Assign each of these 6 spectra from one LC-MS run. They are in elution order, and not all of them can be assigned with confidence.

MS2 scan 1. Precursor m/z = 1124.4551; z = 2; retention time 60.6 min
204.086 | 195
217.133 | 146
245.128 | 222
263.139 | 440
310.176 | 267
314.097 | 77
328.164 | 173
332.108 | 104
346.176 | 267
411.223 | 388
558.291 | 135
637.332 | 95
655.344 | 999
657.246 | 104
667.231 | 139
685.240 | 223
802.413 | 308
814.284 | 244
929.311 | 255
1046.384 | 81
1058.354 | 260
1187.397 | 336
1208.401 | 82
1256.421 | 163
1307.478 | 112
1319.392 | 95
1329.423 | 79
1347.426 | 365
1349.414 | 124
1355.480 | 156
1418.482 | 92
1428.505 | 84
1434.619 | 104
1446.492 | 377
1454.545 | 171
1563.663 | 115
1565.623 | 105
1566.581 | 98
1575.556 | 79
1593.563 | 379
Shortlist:
1. S(fo)SEESHEDEEC(cam)VFPFTYK - 0.45
2. SS(fo)EESHEDEEC(cam)VFPFTYK - 0.45
Annotation, taking the likeliest candidate: 217.133 = internal-FP-CO | 245.128 = internal-FP | 310.176 = y2 | 314.097 = b3-H2O | 328.164 = internal-PFT-H2O | 332.108 = b3 | 346.176 = internal-PFT | 411.223 = y3 | 558.291 = y4 | 637.332 = y5-H2O | 655.344 = y5 | 657.246 = a6 | 667.231 = b6-H2O | 685.240 = b6 | 802.413 = y6 | 814.284 = b7 | 929.311 = b8 | 1058.354 = b9 | 1187.397 = b10 | 1329.423 = b11-H2O | 1347.426 = b11 | 1434.619 = y11 | 1446.492 = b12 | 1563.663 = y12 | 1575.556 = b13-H2O | 1593.563 = b13

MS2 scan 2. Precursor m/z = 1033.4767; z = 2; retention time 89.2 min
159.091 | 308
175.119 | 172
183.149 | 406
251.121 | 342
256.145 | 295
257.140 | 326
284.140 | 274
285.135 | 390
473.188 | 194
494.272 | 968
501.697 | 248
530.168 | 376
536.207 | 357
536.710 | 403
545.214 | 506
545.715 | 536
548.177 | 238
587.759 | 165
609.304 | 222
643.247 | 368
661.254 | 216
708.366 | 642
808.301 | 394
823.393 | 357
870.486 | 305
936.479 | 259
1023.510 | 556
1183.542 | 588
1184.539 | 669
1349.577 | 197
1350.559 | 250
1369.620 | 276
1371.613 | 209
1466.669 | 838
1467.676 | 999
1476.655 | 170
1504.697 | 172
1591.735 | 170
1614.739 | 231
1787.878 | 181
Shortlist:
1. MFTPIYDNYMETWNLK - 0.60
Annotation: 159.091 = immonium W | 251.121 = a2 | 1476.655 = y11

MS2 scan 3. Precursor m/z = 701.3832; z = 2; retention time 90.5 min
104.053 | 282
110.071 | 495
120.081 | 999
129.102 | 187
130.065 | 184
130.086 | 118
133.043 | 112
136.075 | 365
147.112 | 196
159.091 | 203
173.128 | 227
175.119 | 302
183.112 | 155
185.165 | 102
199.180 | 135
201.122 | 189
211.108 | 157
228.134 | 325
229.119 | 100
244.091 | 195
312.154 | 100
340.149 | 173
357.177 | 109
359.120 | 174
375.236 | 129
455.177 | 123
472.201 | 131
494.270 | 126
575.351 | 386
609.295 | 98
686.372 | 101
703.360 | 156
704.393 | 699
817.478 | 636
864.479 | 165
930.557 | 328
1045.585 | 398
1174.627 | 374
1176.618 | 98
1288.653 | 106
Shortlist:
1. LNEDLLESLLSR - 0.99
Annotation: 173.128 = internal-SL-CO | 175.119 = y1 | 183.112 = internal-SL-H2O | 201.122 = internal-SL | 211.108 = b2-NH3 | 228.134 = b2 | 229.119 = internal-DL | 244.091 = internal-NE | 340.149 = b3-NH3 | 357.177 = b3 | 359.120 = internal-NED | 375.236 = y3 | 455.177 = b4-NH3 | 472.201 = b4 | 575.351 = y5 | 686.372 = y6-H2O | 704.393 = y6 | 817.478 = y7 | 930.557 = y8 | 1045.585 = y9 | 1174.627 = y10

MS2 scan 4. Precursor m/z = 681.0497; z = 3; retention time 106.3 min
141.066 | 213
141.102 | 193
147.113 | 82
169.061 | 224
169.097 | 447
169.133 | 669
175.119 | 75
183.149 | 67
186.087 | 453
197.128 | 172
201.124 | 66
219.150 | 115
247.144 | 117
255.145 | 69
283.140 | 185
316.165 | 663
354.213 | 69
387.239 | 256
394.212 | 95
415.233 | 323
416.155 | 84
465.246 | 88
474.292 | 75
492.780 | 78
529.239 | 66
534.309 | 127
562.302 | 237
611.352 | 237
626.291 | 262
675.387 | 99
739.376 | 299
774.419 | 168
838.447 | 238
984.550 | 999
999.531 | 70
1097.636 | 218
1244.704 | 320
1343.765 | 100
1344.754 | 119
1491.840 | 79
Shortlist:
1. ANPVPAFVFLPLYHDIVK selected as M+1 - 0.99
Annotation: 147.113 = y1 | 169.061 = b2-NH3 | 186.087 = b2 | 255.145 = a3 | 283.140 = b3 | 316.165 = internal-PAF | 394.212 = internal-FVF | 415.233 = internal-VPAF | 416.155 = internal-YHD | 465.246 = internal-AFVF | 474.292 = y4 | 492.780 = y8++ | 529.239 = internal-LYHD | 562.302 = internal-PAFVF | 611.352 = y5 | 626.291 = internal-PLYHD | 675.387 = internal-PAFVFL | 739.376 = internal-PLYHDI | 774.419 = y6 | 984.550 = y8 | 1097.636 = y9 | 1244.704 = y10 | 1343.765 = y11

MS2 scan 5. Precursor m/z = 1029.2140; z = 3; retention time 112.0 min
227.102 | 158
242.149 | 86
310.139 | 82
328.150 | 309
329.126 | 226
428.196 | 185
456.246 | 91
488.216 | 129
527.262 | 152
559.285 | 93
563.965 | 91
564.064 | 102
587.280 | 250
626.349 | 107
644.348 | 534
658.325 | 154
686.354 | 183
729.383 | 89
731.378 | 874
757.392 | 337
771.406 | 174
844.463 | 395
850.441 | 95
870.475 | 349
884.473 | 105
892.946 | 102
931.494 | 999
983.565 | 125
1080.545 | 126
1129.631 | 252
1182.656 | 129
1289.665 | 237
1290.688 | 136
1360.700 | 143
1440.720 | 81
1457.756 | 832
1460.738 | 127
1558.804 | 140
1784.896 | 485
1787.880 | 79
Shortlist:
1. MGVEAVVALLQATP(ox)ETPAC(cam)VVSLSGNQAVR selected as M+2 - 0.90
Annotation: 242.149 = internal-LQ | 310.139 = internal-ETP-H2O | 328.150 = internal-ETP | 329.126 = internal-PAC(cam) | 428.196 = internal-PAC(cam)V | 488.216 = b5 | 527.262 = internal-PAC(cam)VV | 587.280 = b6 | 644.348 = y6 | 686.354 = b7 | 729.383 = y14++ | 731.378 = y7 | 757.392 = b8 | 844.463 = y8 | 870.475 = b9 | 931.494 = y9 | 983.565 = b10 | 1129.631 = y11 | 1182.656 = b12 | 1289.665 = y12 | 1360.700 = y13 | 1440.720 = y14-NH3 | 1457.756 = y14 | 1558.804 = y15

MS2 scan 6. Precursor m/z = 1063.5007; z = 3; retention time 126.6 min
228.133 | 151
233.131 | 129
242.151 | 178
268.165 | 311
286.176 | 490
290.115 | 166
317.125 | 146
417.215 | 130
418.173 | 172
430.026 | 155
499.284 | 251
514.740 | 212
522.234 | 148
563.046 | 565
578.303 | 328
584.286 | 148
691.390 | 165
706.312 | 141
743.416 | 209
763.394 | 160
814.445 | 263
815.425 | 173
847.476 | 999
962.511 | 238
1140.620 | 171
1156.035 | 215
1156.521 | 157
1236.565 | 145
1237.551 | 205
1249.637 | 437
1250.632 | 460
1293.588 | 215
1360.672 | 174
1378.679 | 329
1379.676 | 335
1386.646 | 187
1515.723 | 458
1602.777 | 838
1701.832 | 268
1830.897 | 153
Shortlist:
1. AITMGQLYGC(cam)FDQVSHEWTDGVLANAFR selected as M+2 - 0.90
Annotation: 228.133 = internal-QV | 242.151 = internal-QL | 268.165 = b3-H2O | 286.176 = b3 | 290.115 = internal-TMG | 417.215 = b4 | 418.173 = internal-TMGQ | 578.303 = y5 | 584.286 = b6-H2O | 691.390 = y6 | 847.476 = y8 | 962.511 = y9 | 1236.565 = y21++ | 1249.637 = y11 | 1250.632 = y11 isotope | 1360.672 = y12-H2O | 1378.679 = y12 | 1379.676 = y12 isotope | 1515.723 = y13 | 1602.777 = y14 | 1701.832 = y15

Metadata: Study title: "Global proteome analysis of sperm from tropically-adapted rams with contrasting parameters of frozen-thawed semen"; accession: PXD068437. Sample from Ovis aries. Label-free shotgun proteomics of sperm from tropically adapted hair rams classified as high or low semen freezability based on the loss of post-thaw motility. Each ram contributed two pooled sperm samples, from odd- and even-numbered collection days, each run in technical duplicate. The aim was to find proteins linked to sperm cryotolerance. Sample details: strain: hair sheep. The protein sample was treated with trypsin for digestion. Source instrument: Q Exactive Plus.